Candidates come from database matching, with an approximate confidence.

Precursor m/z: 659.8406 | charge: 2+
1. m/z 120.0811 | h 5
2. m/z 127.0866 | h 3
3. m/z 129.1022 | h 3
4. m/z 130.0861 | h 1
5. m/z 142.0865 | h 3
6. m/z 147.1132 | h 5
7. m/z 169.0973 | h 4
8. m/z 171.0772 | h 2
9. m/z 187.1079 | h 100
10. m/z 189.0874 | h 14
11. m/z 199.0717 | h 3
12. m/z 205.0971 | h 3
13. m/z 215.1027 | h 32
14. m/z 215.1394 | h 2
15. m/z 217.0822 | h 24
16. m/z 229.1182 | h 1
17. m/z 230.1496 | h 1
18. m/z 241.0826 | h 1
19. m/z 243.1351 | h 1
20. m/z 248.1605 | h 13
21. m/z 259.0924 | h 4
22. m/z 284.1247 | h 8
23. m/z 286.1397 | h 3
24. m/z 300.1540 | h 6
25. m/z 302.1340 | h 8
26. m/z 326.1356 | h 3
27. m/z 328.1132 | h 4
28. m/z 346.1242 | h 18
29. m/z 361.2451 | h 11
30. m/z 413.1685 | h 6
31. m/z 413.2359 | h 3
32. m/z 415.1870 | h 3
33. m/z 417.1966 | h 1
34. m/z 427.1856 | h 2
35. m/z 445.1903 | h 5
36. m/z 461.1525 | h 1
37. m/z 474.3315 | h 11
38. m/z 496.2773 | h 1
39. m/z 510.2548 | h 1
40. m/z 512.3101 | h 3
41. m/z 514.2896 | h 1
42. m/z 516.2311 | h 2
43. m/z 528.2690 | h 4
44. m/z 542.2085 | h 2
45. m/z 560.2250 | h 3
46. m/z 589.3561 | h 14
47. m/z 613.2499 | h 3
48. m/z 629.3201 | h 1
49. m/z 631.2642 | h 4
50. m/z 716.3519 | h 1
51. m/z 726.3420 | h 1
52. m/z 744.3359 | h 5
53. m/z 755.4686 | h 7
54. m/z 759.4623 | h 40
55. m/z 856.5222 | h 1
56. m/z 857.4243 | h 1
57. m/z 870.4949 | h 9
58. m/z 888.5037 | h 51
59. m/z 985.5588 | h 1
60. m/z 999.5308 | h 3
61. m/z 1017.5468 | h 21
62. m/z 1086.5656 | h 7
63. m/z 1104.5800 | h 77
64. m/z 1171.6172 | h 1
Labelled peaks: 187.1079 -> a(2) | 1104.5800 -> y(10) | 888.5037 -> y(8) | 759.4623 -> y(7) | 215.1027 -> b(2) | 217.0822 -> internal SE | 1017.5468 -> y(9) | 346.1242 -> internal SEE | 189.0874 -> internal SE-CO | 589.3561 -> y(5) | 248.1605 -> y(2) | 474.3315 -> y(4) | 361.2451 -> y(3) | 870.4949 -> y(8)-H2O | 284.1247 -> b(3)-H2O | 302.1340 -> b(3) | 1086.5656 -> y(10)-H2O | 413.1685 -> b(4)-H2O | 300.1540 -> internal EVA | 147.1132 -> y(1) | 445.1903 -> internal VSEE | 328.1132 -> internal SEE-H2O | 259.0924 -> internal EE | 560.2250 -> b(5) | 999.5308 -> y(9)-H2O | 199.0717 -> internal SE-H2O | 286.1397 -> internal VAD | 129.1022 -> y(1)-H2O | 542.2085 -> b(5)-H2O | 215.1394 -> internal LT | 230.1496 -> y(2)-H2O | 229.1182 -> internal EV | 241.0826 -> internal EE-H2O | 130.0861 -> y(1)-NH3
Rank 1: DVSEEVADLLTK 98%
Error: +0.2 ppm
Cleavages seen: 9 of 11
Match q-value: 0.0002
Protein match: TBC1 domain family member 15 (LOC113497212, A0A7E5VVT0)
Residues whose order the peaks leave open: D1-V2, V6-A7

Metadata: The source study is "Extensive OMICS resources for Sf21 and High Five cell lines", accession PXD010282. Organisms in this study: Spodoptera frugiperda and Trichoplusia ni. Experimental condition: strain: High Five; material: cells; extract: tryptic peptides, high pH reversed-phase prefractionated; method: MaxQuant Andromeda peak list, HCD FTMS. The digesting enzyme was trypsin. Where isotope peaks gave a fragment's charge, it was converted to its singly charged m/z.